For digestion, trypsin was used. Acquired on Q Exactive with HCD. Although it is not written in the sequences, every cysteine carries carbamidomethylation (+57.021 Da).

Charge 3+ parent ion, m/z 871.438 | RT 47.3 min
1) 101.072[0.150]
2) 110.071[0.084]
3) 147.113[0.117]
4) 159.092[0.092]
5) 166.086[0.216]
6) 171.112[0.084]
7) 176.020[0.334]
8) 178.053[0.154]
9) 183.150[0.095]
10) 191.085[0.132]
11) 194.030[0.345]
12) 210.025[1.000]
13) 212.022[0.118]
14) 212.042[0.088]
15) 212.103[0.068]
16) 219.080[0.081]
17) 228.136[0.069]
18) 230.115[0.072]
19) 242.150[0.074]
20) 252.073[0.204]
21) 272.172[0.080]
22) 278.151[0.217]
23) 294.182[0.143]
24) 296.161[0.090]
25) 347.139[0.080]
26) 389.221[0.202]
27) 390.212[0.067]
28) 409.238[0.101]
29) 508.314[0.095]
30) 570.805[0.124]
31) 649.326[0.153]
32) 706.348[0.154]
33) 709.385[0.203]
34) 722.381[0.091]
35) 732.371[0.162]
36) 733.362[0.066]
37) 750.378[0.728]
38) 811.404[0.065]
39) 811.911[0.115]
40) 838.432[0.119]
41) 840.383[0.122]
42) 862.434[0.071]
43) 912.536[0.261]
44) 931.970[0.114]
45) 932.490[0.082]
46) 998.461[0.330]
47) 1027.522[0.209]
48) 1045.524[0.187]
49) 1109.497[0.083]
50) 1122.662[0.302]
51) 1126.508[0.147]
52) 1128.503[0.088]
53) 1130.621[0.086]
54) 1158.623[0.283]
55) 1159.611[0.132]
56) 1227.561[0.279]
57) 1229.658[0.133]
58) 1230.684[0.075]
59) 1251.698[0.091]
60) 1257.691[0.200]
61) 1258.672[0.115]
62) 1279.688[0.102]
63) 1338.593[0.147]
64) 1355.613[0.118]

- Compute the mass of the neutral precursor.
  Subtract 1.00728 from the m/z and multiply the result by 3: 2611.292 Da.

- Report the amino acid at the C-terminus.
  Lysine, K.

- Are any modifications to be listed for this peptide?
  The answer is no.

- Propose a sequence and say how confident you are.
  RYTEVTPPTLVQTQCEGGSTLFK (0.99)

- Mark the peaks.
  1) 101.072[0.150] immonium Q
2) 110.071[0.084] ?
3) 147.113[0.117] y1
4) 159.092[0.092] ?
5) 166.086[0.216] ?
6) 171.112[0.084] ?
7) 176.020[0.334] ?
8) 178.053[0.154] ?
9) 183.150[0.095] ?
10) 191.085[0.132] ?
11) 194.030[0.345] ?
12) 210.025[1.000] ?
13) 212.022[0.118] ?
14) 212.042[0.088] ?
15) 212.103[0.068] ?
16) 219.080[0.081] ?
17) 228.136[0.069] ?
18) 230.115[0.072] ?
19) 242.150[0.074] ?
20) 252.073[0.204] ?
21) 272.172[0.080] ?
22) 278.151[0.217] internal TPP-H2O
23) 294.182[0.143] y2
24) 296.161[0.090] internal TPP
25) 347.139[0.080] ?
26) 389.221[0.202] ?
27) 390.212[0.067] ?
28) 409.238[0.101] ?
29) 508.314[0.095] y4
30) 570.805[0.124] b10-H2O++
31) 649.326[0.153] b5
32) 706.348[0.154] ?
33) 709.385[0.203] y7
34) 722.381[0.091] a6
35) 732.371[0.162] b6-H2O
36) 733.362[0.066] b6-NH3
37) 750.378[0.728] b6
38) 811.404[0.065] ?
39) 811.911[0.115] ?
40) 838.432[0.119] y8
41) 840.383[0.122] ?
42) 862.434[0.071] ?
43) 912.536[0.261] ?
44) 931.970[0.114] y17++
45) 932.490[0.082] ?
46) 998.461[0.330] y9
47) 1027.522[0.209] b9-H2O
48) 1045.524[0.187] b9
49) 1109.497[0.083] y10-NH3
50) 1122.662[0.302] ?
51) 1126.508[0.147] y10
52) 1128.503[0.088] ?
53) 1130.621[0.086] a10
54) 1158.623[0.283] b10
55) 1159.611[0.132] ?
56) 1227.561[0.279] y11
57) 1229.658[0.133] ?
58) 1230.684[0.075] ?
59) 1251.698[0.091] ?
60) 1257.691[0.200] b11
61) 1258.672[0.115] ?
62) 1279.688[0.102] ?
63) 1338.593[0.147] y12-NH3
64) 1355.613[0.118] y12